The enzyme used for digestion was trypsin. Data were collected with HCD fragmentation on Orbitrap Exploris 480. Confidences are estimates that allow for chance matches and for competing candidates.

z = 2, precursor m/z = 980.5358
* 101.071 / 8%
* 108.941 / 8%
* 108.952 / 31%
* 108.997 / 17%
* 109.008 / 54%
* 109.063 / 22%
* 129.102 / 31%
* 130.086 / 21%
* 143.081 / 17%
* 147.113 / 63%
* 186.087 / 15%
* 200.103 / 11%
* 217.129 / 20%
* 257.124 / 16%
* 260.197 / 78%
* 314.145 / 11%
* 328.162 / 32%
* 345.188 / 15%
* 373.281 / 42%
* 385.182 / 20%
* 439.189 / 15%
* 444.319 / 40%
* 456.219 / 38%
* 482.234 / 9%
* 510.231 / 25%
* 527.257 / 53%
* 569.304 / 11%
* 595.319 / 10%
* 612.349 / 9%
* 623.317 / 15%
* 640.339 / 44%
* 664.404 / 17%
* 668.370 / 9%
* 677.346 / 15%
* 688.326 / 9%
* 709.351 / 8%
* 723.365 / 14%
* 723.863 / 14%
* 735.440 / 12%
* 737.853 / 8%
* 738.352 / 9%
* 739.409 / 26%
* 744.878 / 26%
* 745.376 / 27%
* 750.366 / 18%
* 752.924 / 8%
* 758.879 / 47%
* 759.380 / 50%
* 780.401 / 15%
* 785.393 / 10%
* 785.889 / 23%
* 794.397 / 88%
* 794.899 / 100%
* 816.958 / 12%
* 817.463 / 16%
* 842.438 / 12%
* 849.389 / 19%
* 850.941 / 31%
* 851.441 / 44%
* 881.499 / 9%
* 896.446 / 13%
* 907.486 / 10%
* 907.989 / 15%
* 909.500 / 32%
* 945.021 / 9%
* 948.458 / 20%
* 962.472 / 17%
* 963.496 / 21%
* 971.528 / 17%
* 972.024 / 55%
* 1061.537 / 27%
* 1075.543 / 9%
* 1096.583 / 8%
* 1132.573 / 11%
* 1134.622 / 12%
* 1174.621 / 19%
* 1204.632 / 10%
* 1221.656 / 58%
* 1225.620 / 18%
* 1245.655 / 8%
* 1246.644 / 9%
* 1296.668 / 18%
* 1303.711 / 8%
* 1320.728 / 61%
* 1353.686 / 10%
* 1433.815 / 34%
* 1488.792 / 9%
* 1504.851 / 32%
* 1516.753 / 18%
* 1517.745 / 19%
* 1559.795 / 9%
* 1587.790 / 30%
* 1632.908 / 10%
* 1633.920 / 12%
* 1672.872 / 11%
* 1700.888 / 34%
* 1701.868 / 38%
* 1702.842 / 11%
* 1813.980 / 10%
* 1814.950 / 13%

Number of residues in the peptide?
Number of residues: 19.

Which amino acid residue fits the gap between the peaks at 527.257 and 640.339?
The gap is 113.082, which matches leucine or isoleucine (L/I), residue mass 113.084.

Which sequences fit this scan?
AAGQQAIVSNREAGYALIK
Estimated confidence: 0.99

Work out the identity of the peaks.
  147.11 y1
  260.20 y2
  373.28 y3
  444.32 y4
  664.40 y6
  735.44 y7
  1134.62 y10
  1221.66 y11
  1320.73 y12
  1433.82 y13
  1504.85 y14
  752.92 y14++
  1632.91 y15
  816.96 y15++
  909.50 y17++
  945.02 y18++
  143.08 b2
  200.10 b3
  328.16 b4
  456.22 b5
  527.26 b6
  640.34 b7
  739.41 b8
  1096.58 b11
  1225.62 b12
  1296.67 b13
  1353.69 b14
  677.35 b14++
  1516.75 b15
  758.88 b15++
  1587.79 b16
  794.40 b16++
  1700.89 b17
  850.94 b17++
  907.49 b18++
  129.10 y1-H2O
  130.09 y1-NH3
  1204.63 y11-NH3
  1303.71 y12-NH3
  439.19 b5-NH3
  510.23 b6-NH3
  623.32 b7-NH3
  750.37 b15-NH3++
  785.39 b16-H2O++
  785.89 b16-NH3++
  612.35 a7
  1559.80 a16
  1672.87 a17
  971.53 prec-H2O++
  972.02 prec-NH3++
  186.09 GQ internal
  257.12 QQ internal
  314.15 GQQ internal
  385.18 AGQQ internal
  101.07 imm. Q
  759.38 b15++ isotope
  794.90 b16++ isotope
  817.46 y15++ isotope
  851.44 b17++ isotope
  907.99 b18++ isotope
  1517.75 b15 isotope
  1633.92 y15 isotope

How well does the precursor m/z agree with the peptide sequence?
The deviation from the calculated m/z of 980.5342 is +1.7 ppm.